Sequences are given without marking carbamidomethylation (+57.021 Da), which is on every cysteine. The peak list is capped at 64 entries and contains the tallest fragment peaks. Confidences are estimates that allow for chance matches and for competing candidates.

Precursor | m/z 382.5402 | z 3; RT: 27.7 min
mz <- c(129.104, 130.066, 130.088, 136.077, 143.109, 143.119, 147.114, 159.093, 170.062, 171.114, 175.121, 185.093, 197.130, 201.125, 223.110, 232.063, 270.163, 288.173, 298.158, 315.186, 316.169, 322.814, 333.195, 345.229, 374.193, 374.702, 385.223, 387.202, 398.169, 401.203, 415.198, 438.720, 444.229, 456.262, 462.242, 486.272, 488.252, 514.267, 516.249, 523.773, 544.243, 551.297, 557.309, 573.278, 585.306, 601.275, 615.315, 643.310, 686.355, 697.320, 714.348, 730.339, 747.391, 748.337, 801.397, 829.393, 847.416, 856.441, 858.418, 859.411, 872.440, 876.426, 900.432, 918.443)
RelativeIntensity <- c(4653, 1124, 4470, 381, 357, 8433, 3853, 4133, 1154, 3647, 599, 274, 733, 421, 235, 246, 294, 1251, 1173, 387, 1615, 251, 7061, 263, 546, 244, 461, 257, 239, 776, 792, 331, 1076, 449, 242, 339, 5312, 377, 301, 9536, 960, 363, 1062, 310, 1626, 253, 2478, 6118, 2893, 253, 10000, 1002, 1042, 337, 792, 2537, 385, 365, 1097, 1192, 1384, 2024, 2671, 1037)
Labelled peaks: {"y1 +K": 147.114, "y2 +W": 333.195, "y3 +E": 462.242, "y5 +RE": 747.391, "y5(2+)": 374.193, "y6 +E": 876.426, "y6(2+)": 438.720, "y7(2+) +V": 488.252, "y8(2+) +A": 523.773, "b2 +VA": 171.114, "y1-H2O": 129.104, "y1-NH3": 130.088, "y2-H2O": 315.186, "y2-NH3": 316.169, "y3-H2O": 444.229, "y3-NH3(2+)": 223.110, "y4-H2O": 573.278, "y6-H2O": 858.418, "y6-NH3": 859.411, "a2": 143.119, "int(VER)": 385.223, "int(ERE)": 415.198, "int(AVER)": 456.262, "int(VERE)": 514.267, "int(EREE)": 544.243, "int(REEW)": 601.275, "imm. W": 159.093}
Call: VAVEREEWK (99%)
Modified residues: none
Formula: C51H80N14O16
Theoretical neutral mass: 1144.5877 Da
Error: +9.7 ppm
Matched intensity: 58%
Cleavages seen: 7 of 8
Source protein: Eukaryotic initiation factor 4A-III (EIF4A3, P38919)
Organism: Homo sapiens
Order not fixed by the main ion series: R5-E6

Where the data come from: Sample source (organism): Homo sapiens. Fragmentation was done with HCD.